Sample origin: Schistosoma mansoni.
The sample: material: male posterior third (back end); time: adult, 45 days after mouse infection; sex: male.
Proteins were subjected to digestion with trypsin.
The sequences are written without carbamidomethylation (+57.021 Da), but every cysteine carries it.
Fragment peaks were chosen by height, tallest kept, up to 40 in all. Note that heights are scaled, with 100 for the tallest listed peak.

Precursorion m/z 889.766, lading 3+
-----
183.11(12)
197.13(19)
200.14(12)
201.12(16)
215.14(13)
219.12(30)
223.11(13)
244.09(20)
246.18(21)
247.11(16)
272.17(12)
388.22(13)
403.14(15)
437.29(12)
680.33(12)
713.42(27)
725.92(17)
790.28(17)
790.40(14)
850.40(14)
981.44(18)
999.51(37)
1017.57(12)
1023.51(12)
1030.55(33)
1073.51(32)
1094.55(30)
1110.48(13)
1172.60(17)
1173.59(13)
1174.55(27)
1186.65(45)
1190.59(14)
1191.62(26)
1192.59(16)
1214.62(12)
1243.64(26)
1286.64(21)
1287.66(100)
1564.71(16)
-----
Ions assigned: 246.18 y2 +VK, 713.42 y7, 1172.60 y11, 1243.64 y12 +A, 244.09 b2 +DQ, 680.33 b6, 981.44 b9 +DDA, 1110.48 b10 +E
Assignment: DQLSHVDDAENSLAESDKPIAADVK
Reliability: 90%
Modified residues: none
Bond coverage: 8 of 24
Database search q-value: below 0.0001
Order not shown by the fragments: D1-Q2, L3-V6, D7-A9, N11-L13, E15-K18, P19-D23, V24-K25